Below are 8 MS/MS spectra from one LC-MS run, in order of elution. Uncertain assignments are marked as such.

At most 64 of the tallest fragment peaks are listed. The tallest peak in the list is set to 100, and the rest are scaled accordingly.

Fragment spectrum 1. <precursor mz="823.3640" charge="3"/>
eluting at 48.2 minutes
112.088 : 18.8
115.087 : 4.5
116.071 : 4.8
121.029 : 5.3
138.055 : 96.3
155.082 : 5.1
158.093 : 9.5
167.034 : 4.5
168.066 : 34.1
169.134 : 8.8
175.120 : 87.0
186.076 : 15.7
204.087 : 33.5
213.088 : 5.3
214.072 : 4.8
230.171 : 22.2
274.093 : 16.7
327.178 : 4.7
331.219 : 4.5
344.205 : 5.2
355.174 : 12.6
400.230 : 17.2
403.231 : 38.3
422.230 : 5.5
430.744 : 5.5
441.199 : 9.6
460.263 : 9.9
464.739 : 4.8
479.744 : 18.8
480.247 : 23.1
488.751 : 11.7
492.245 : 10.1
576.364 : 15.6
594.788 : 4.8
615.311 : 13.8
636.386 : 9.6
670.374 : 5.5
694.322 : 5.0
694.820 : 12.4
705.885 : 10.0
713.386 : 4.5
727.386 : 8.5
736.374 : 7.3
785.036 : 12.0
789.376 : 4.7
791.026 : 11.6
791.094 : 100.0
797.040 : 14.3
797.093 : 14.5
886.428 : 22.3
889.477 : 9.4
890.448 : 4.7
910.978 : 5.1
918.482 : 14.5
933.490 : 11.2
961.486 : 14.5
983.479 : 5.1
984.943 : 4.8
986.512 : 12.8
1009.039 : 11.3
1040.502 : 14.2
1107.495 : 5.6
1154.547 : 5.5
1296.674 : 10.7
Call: [TMT6plex]-TEARSS[Phospho]DEENGPPSSPDLDR
Confidence: 65%
Also possible: [TMT6plex]-TEARS[Phospho]SDEENGPPSSPDLDR, probability 35%
Positional isomers that this scan does not fully resolve.
Protein: Proline-rich AKT1 substrate 1 (Akt1s1, Q9D1F4)
Residues: 199-218
Assignments (top candidate):
- 112.088: Imm-R-NH3
- 158.093: y1-NH3
- 175.120: y1
- 230.171: whole tag
- 331.219: b1
- 344.205: b4 2+
- 403.231: y3
- 422.230: b6-H3PO4 2+
- 441.199: PDLD internal
- 460.263: b2
- 479.744: b7-H3PO4 2+
- 492.245: y9 2+
- 615.311: y5
- 670.374: b4-NH3
- 694.322: b11-H3PO4 2+
- 789.376: y7
- 886.428: y8
- 983.479: y9
- 1040.502: y10
- 1154.547: y11

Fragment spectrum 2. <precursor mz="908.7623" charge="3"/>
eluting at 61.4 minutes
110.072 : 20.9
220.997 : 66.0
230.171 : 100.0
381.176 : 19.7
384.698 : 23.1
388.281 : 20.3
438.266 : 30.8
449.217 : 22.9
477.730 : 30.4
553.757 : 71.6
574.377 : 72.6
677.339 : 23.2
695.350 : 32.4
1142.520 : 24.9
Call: [TMT6plex]-AHSENEGTSLPPADSC[Carbamidomethyl]TS[Phospho]PTK[TMT6plex]
Confidence: 45%
Also possible: [TMT6plex]-AHSENEGTS[Phospho]LPPADSC[Carbamidomethyl]TSPTK[TMT6plex], probability 15%; [TMT6plex]-AHSENEGTSLPPADS[Phospho]C[Carbamidomethyl]TSPTK[TMT6plex], probability 10%; [TMT6plex]-AHSENEGT[Phospho]SLPPADSC[Carbamidomethyl]TSPTK[TMT6plex], probability 10%; another sequence or form, probability 20%
Positional isomers that this scan does not fully resolve.
Assignments (top candidate):
- 110.072: Imm-H
- 230.171: whole tag
- 381.176: PPAD internal
- 384.698: b5 2+
- 438.266: b2
- 449.217: b6 2+
- 477.730: b7 2+
- 574.377: y3
- 1142.520: b9

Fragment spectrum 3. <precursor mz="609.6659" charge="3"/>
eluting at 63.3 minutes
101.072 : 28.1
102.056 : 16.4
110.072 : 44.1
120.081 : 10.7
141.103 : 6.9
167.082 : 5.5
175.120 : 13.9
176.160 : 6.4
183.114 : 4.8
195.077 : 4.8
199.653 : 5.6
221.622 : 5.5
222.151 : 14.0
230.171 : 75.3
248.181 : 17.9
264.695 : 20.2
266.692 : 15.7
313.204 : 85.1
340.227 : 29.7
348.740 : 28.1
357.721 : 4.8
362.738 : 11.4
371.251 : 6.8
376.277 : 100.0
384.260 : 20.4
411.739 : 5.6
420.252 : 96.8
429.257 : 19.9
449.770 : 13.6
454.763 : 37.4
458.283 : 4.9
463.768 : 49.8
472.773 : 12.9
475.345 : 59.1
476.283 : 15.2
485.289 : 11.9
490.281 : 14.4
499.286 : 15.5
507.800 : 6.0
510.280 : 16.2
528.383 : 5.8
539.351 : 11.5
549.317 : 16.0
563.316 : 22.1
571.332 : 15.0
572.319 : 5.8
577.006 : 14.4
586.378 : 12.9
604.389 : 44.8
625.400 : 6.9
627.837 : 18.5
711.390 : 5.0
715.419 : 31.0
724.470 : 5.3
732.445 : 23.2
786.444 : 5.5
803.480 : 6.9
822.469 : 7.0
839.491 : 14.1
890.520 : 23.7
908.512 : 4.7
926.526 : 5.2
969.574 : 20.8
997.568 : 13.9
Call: [TMT6plex]-RGLS[Phospho]VDSAQEVK[TMT6plex]
Confidence: 99%
Also possible: nothing close
Bonds covered: 7 of 11
Protein: Transformation/transcription domain-associated protein (Trrap, Q80YV3)
Residues: 746-757
Assignments:
- 101.072: Imm-Q
- 102.056: Imm-E
- 222.151: b2 2+
- 230.171: whole tag
- 313.204: b4-H3PO4 2+
- 357.721: y4-H2O 2+
- 362.738: b5-H3PO4 2+
- 376.277: y1
- 420.252: b6-H3PO4 2+
- 463.768: b7-H3PO4 2+
- 475.345: y2
- 499.286: b8-H3PO4 2+
- 528.383: a3
- 539.351: b3-NH3
- 563.316: b9-H3PO4 2+
- 577.006: p-H3PO4 3+
- 586.378: y3-H2O
- 604.389: y3
- 625.400: b4-H3PO4
- 627.837: b10-H3PO4 2+
- 715.419: y4-NH3
- 724.470: b5-H3PO4
- 732.445: y4
- 803.480: y5
- 839.491: b6-H3PO4
- 890.520: y6
- 926.526: b7-H3PO4
- 997.568: b8-H3PO4

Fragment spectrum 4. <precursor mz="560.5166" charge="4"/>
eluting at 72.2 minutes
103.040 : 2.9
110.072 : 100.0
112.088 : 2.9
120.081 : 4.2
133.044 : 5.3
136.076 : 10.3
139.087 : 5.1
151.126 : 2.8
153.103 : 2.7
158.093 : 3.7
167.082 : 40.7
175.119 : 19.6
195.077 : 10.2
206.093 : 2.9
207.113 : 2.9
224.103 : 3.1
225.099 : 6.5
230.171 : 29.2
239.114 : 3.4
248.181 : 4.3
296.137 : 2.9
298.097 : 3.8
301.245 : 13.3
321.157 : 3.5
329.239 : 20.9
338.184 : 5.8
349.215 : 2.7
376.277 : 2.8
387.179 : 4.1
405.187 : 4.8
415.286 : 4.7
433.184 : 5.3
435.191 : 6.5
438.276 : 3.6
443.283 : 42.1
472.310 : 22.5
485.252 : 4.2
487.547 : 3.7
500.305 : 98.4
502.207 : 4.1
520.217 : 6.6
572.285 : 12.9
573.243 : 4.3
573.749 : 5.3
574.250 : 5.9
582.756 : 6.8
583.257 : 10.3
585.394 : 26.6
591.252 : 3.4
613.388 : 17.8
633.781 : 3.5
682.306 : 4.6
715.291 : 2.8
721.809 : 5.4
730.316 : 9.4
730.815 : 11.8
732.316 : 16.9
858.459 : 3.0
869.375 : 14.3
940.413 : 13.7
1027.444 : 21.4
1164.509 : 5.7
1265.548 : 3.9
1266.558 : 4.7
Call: [TMT6plex]-VNGLPS[Phospho]PTHSAHC[Carbamidomethyl]SFYR
Confidence: 95%
Also possible: nothing close
Bonds covered: 14 of 16
Protein: Serine/threonine-protein kinase DCLK1 (Dclk1, Q9JLM8)
Residues: 27-43
Assignments:
- 110.072: Imm-H
- 112.088: Imm-R-NH3
- 120.081: Imm-F
- 133.044: Imm-C(cam)
- 136.076: Imm-Y
- 158.093: y1-NH3
- 175.119: y1
- 225.099: HS internal
- 230.171: whole tag
- 239.114: TH internal
- 296.137: HSA internal
- 298.097: HC[Carbamidomethyl] internal
- 301.245: a1
- 321.157: y2-NH3
- 329.239: b1
- 338.184: y2
- 415.286: a2
- 435.191: y6 2+
- 443.283: b2
- 472.310: a3
- 485.252: y3
- 500.305: b3
- 572.285: y4
- 573.749: y9-H2O 2+
- 574.250: y9-H2O 2+ 13C
- 582.756: y9 2+
- 585.394: a4
- 613.388: b4
- 715.291: y5-NH3
- 732.316: y5
- 869.375: y6
- 940.413: y7
- 1027.444: y8
- 1164.509: y9
- 1265.548: y10
- 1266.558: y10 13C

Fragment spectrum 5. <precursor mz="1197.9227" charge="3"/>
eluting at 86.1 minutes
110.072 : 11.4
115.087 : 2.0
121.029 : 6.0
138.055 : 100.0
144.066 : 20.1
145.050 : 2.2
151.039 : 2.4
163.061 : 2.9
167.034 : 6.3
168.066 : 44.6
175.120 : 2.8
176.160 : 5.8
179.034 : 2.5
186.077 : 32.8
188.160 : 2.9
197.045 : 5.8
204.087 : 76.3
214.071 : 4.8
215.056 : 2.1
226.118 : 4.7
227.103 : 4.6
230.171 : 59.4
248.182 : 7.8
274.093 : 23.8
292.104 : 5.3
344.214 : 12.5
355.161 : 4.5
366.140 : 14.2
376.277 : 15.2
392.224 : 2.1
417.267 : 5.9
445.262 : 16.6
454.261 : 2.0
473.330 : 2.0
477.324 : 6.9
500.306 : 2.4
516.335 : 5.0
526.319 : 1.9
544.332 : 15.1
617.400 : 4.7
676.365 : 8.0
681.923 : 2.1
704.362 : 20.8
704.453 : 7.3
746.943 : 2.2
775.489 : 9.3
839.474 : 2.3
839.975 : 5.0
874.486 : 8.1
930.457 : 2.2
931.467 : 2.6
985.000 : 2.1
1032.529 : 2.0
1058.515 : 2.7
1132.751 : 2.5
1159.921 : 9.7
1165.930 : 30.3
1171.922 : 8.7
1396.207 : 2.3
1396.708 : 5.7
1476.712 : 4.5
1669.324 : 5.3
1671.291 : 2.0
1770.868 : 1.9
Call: [TMT6plex]-NTVC[Carbamidomethyl]PEQS[Phospho]ESLTGDSGEEETK[TMT6plex]AGGITK[TMT6plex]
Confidence: 40%
Also possible: [TMT6plex]-NTVC[Carbamidomethyl]PEQSES[Phospho]LTGDSGEEETK[TMT6plex]AGGITK[TMT6plex], probability 25%; [TMT6plex]-NTVC[Carbamidomethyl]PEQSESLTGDS[Phospho]GEEETK[TMT6plex]AGGITK[TMT6plex], probability 20%; [TMT6plex]-NTVC[Carbamidomethyl]PEQSESLT[Phospho]GDSGEEETK[TMT6plex]AGGITK[TMT6plex], probability 15%
Positional isomers that this scan does not fully resolve.
Assignments (top candidate):
- 230.171: whole tag
- 344.214: b1
- 355.161: PEQ internal
- 376.277: y1
- 417.267: a2
- 445.262: b2
- 477.324: y2
- 516.335: a3
- 526.319: b3-H2O
- 544.332: b3
- 617.400: y8 2+
- 676.365: a4
- 681.923: y9 2+
- 704.362: b4
- 704.453: y5
- 775.489: y6
- 839.474: y12 2+
- 874.486: y13-NH3 2+
- 930.457: b6
- 1058.515: b7
- 1132.751: y7

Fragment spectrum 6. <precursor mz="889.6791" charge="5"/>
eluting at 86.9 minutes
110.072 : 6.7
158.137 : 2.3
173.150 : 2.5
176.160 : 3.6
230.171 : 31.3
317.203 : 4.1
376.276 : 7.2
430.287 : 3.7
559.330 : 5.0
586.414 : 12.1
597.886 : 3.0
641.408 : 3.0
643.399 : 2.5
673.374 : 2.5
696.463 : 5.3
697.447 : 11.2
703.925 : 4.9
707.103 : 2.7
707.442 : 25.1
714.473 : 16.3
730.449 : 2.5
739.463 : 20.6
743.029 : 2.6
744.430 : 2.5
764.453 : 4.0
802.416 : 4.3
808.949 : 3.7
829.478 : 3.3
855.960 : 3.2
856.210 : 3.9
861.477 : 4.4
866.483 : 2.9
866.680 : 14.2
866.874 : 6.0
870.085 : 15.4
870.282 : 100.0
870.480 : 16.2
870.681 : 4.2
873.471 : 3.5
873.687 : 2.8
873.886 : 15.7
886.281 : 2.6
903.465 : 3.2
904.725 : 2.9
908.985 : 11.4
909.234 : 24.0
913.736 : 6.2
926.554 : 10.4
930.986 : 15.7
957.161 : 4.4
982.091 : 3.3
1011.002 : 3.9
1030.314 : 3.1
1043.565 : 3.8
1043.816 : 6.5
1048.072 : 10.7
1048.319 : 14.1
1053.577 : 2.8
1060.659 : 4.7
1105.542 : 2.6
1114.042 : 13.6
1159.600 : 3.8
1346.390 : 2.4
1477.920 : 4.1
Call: [TMT6plex]-SLENETLNK[TMT6plex]EEDC[Carbamidomethyl]HS[Phospho]PTSK[TMT6plex]PPK[TMT6plex]PDQPLK[TMT6plex]
Confidence: 98%
Also possible: nothing close
Bonds covered: 18 of 27
Protein: Eukaryotic translation initiation factor 4B (Eif4b, Q8BGD9)
Residues: 445-472
Assignments:
- 110.072: Imm-H
- 230.171: whole tag
- 317.203: b1
- 376.276: y1
- 430.287: b2
- 559.330: b3
- 586.414: y3
- 641.408: y11 3+
- 643.399: PTSK[TMT6plex] internal
- 673.374: b4
- 696.463: y4-H2O
- 697.447: y4-NH3
- 707.442: y13 3+
- 714.473: y4
- 739.463: y9 2+
- 744.430: b9 2+
- 764.453: PPK[TMT6plex]PD internal
- 802.416: b5
- 808.949: b10 2+
- 870.085: p-H3PO4 5+
- 873.471: b11 2+
- 903.465: b6
- 926.554: y6
- 930.986: b12 2+
- 1011.002: b13 2+
- 1060.659: y13 2+
- 1114.042: b15-H3PO4 2+
- 1477.920: y9

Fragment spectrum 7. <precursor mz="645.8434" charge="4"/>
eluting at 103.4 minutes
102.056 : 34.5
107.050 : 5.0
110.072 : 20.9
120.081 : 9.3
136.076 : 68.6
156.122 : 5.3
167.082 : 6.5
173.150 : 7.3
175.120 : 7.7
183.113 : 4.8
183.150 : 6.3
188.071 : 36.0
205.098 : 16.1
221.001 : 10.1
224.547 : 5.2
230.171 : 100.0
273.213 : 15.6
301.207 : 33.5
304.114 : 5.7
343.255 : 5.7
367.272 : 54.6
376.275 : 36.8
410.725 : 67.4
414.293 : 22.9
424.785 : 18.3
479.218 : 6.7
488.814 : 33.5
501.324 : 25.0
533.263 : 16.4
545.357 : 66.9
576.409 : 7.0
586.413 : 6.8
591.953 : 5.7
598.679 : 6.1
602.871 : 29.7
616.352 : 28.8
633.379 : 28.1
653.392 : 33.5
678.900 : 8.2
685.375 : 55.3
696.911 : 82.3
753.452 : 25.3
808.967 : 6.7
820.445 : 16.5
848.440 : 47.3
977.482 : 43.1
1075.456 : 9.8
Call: [TMT6plex]-ALSDS[Phospho]YELSTDLQDK[TMT6plex]K[TMT6plex]
Confidence: 99%
Also possible: nothing close
Bonds covered: 13 of 15
Protein: IQ motif and SEC7 domain-containing protein 2 (Iqsec2, Q5DU25)
Residues: 308-323
Assignments:
- 102.056: Imm-E
- 136.076: Imm-Y
- 230.171: whole tag
- 273.213: a1
- 301.207: b1
- 304.114: STD internal
- 367.272: y2 2+
- 376.275: y1
- 414.293: b2
- 424.785: y3 2+
- 488.814: y4 2+
- 501.324: b3
- 545.357: y5 2+
- 602.871: y6 2+
- 616.352: b4
- 653.392: y7 2+
- 685.375: b5-H3PO4
- 696.911: y8 2+
- 753.452: y9 2+
- 808.967: y10-H2O 2+
- 848.440: b6-H3PO4
- 977.482: b7-H3PO4
- 1075.456: b7

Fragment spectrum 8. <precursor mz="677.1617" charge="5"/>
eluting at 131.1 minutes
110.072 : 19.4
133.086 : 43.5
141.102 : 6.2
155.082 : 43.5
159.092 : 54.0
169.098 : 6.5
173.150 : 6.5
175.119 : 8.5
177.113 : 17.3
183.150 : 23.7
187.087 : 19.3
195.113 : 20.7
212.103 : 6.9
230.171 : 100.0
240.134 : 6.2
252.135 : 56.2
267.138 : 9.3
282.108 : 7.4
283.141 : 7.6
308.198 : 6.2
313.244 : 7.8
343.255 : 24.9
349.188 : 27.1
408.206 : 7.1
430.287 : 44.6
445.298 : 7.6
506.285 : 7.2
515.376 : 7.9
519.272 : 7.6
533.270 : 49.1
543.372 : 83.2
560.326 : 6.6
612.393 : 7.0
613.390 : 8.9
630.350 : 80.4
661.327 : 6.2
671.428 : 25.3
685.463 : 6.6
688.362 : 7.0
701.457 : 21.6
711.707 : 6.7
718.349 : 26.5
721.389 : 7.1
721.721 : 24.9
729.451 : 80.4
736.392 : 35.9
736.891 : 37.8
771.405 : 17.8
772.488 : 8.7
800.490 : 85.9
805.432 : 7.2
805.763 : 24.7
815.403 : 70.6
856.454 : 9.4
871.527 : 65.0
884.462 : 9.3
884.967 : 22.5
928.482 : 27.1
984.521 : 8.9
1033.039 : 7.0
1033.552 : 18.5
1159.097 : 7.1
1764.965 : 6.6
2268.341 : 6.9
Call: [TMT6plex]-LSLWAAPPGPPLSGGLS[Phospho]PDSK[TMT6plex]PGGAPSSSR
Confidence: 85%
Also possible: [TMT6plex]-LSLWAAPPGPPLS[Phospho]GGLSPDSK[TMT6plex]PGGAPSSSR, probability 10%
Positional isomers that this scan does not fully resolve.
Bonds covered: 14 of 29
Protein: Arf-GAP with GTPase, ANK repeat and PH domain-containing protein 2 (Agap2, Q3UHD9)
Residues: 112-141
Assignments (top candidate):
- 141.102: AP-CO internal
- 155.082: PG internal
- 159.092: Imm-W
- 169.098: AP internal
- 175.119: y1
- 195.113: PP internal
- 212.103: PGG internal
- 230.171: whole tag
- 240.134: AAP internal
- 252.135: PPG internal
- 267.138: y5 2+
- 283.141: PGGA internal
- 308.198: PPL internal
- 343.255: b1
- 349.188: y3
- 408.206: y9 2+
- 430.287: b2
- 445.298: SK[TMT6plex] internal
- 515.376: a3
- 533.270: y5
- 543.372: b3
- 560.326: DSK[TMT6plex] internal
- 630.350: y11 2+
- 661.327: y7
- 701.457: a4
- 718.349: y8
- 729.451: b4
- 736.392: y13 2+
- 736.891: y13 2+ 13C
- 800.490: b5
- 815.403: y9
- 871.527: b6
- 884.462: y17-H3PO4 2+
- 984.521: y19-H3PO4 2+

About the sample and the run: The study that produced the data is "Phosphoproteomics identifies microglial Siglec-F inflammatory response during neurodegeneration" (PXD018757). Organism of origin: Mus musculus. Sample conditions: method: TMT labelled, phosphopeptide enrichment, LC-MS/MS. Proteins were proteolysed with trypsin. Precursors were fragmented using HCD.